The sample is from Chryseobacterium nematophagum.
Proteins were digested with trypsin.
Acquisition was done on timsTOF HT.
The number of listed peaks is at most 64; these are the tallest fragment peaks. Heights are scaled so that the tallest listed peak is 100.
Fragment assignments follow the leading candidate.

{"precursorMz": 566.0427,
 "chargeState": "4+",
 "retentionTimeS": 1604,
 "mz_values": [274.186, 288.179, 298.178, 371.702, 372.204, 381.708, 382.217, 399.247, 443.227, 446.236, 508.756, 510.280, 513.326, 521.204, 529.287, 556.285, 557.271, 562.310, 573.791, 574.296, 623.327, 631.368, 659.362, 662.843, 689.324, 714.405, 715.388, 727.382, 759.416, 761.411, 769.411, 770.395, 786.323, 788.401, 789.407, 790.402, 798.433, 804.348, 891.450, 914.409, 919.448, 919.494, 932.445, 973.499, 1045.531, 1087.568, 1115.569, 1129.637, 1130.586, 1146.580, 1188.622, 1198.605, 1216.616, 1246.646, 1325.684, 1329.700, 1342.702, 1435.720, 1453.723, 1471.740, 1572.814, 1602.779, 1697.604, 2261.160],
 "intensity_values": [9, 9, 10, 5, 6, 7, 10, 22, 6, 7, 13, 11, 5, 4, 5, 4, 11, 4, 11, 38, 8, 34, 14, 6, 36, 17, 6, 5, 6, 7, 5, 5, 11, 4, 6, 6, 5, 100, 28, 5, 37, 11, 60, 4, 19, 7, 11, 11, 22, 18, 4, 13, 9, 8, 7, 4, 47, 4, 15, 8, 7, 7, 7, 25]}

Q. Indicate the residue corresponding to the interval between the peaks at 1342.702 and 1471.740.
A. The spacing of 129.038 matches glutamate (E), whose residue mass is 129.043.

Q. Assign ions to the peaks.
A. 274.186 y2, 298.178 internal PVT, 382.217 b4-NH3, 399.247 b4, 443.227 y4-NH3, 508.756 b9(2+), 521.204 internal PYME, 556.285 y5-H2O, 557.271 y5-NH3, 573.791 y10(2+), 574.296 y5, 623.327 y11(2+), 631.368 a6, 659.362 b6, 662.843 y12-H2O(2+), 689.324 y6, 790.402 b7, 804.348 y7, 891.450 a8, 919.448 b8, 932.445 y8, 1045.531 y9, 1087.568 a10, 1115.569 b10, 1146.580 y10, 1188.622 a11, 1198.605 b11-H2O, 1216.616 b11, 1325.684 y12-NH3, 1329.700 b12, 1342.702 y12, 1453.723 y13-H2O, 1471.740 y13, 1572.814 b14, 1602.779 y14

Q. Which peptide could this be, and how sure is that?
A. RGGKPYMEPVTLKDDNGEVR
Match confidence: almost certain
Close rivals: none close